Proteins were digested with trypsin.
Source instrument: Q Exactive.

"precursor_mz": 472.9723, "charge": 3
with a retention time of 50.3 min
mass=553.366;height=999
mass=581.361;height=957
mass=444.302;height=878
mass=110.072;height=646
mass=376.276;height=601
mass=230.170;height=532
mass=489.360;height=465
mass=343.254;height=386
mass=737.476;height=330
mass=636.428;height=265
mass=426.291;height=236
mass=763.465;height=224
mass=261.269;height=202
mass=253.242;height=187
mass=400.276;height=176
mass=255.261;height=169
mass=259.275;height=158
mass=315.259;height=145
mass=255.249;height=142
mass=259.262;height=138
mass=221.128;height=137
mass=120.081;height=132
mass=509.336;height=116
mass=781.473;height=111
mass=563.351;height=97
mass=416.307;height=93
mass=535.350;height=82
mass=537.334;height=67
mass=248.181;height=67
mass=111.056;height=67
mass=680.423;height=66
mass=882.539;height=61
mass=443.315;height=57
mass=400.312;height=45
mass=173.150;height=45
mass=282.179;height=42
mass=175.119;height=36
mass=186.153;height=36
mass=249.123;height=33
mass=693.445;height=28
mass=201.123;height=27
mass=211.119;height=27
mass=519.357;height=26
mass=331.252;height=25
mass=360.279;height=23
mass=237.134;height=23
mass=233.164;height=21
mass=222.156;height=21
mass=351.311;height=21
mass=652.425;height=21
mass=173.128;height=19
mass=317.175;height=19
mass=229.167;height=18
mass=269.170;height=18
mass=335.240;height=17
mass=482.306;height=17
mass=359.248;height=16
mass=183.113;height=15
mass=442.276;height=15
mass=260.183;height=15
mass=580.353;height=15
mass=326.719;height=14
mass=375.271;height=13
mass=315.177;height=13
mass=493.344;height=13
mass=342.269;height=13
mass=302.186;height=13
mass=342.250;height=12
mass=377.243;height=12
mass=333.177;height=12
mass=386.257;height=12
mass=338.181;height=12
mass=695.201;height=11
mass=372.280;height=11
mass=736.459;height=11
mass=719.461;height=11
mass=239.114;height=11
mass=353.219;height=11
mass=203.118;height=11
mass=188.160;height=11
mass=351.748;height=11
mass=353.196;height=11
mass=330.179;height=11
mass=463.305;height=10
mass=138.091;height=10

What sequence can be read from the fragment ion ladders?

With a charge of 3+, the precursor at m/z 472.9723 amounts to 1415.895 Da as a neutral molecule.

y ladder, starting at 19.018 for water plus a proton, read from the C-terminus:
y1 376.276: +357.258 = K(+229.16)
y2 489.360: +113.084 = L/I
y3 636.428: +147.068 = F
y4 737.476: +101.048 = T
Last y ion to whole peptide (MH+): 679.43 = residues not identified by this step

In the b series, reading runs from the N-terminus and begins at a proton (1.007):
b1 343.254: +342.247 = L/I with the terminal +229.16
b2 444.302: +101.048 = T
b3 581.361: +137.059 = H
b4 680.423: +99.062 = V
b5 781.473: +101.050 = T
Remainder from the last b ion to MH+ minus water: 617.42 = residues not identified by this step

Result: (tmt)-LTHVTFLK(tmt), 1415.891 Da (calculated). The steps do not tell L from I, so the letters chosen there are not shown by the ladders.

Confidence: 0.99
Labelled peaks:
553.366 → a3+
581.361 → b3+
444.302 → b2+
110.072 → Imm-H
376.276 → y1+
230.170 → intact tag
489.360 → y2+
343.254 → b1+
737.476 → y4+
636.428 → y3+
426.291 → b2-H2O+
763.465 → b5-H2O+
315.259 → a1+
221.128 → internal-TF-CO
120.081 → Imm-F
781.473 → b5+
563.351 → b3-H2O+
416.307 → a2+
680.423 → b4+
282.179 → b3-H2O++
249.123 → internal-TF
201.123 → internal-VT
211.119 → internal-TH-CO
237.134 → internal-HV
173.128 → internal-VT-CO
359.248 → y1-NH3+
183.113 → internal-VT-H2O
338.181 → internal-THV
719.461 → y4-H2O+
239.114 → internal-TH